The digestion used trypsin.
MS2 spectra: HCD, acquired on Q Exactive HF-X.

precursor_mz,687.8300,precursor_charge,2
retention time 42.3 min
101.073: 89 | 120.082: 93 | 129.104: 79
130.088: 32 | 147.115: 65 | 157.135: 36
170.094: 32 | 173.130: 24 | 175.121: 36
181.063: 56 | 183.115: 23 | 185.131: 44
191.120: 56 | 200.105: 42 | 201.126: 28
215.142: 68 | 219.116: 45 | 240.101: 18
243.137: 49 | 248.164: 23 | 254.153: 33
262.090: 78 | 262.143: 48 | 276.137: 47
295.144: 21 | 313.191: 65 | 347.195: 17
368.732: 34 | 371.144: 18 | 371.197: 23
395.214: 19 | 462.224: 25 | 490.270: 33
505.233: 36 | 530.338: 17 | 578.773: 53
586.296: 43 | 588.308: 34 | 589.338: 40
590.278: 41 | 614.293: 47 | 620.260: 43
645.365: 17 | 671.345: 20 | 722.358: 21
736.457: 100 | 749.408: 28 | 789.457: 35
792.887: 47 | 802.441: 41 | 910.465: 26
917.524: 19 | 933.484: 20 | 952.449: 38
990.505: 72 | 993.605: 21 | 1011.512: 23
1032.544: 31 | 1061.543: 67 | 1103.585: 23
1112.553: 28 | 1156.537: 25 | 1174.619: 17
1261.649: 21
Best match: FAGFGFKN(+0.98)NEDK
How sure: high
Could also be: none
Elemental formula: C63H87N15O20 | Theoretical neutral mass: 1373.6252 Da | Mass error: +14.7 ppm | Share of listed intensity explained: 29% | Cleavages seen: 8 of 11 | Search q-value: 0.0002 | Organism: Leuconostoc gelidum
Ions assigned: y1 +K (147.115), y2 +D (262.143), y4 +NE (505.233), y5 +N(+0.98) (620.260), y8 +GFK (952.449), y10 +GF (1156.537), y10++ (578.773), y11++ +A (614.293), b2 +FA (219.116), b3 +G (276.137), y1-H2O (129.104), y1-NH3 (130.088), b5-H2O (462.224), a2 (191.120), immonium F (120.082)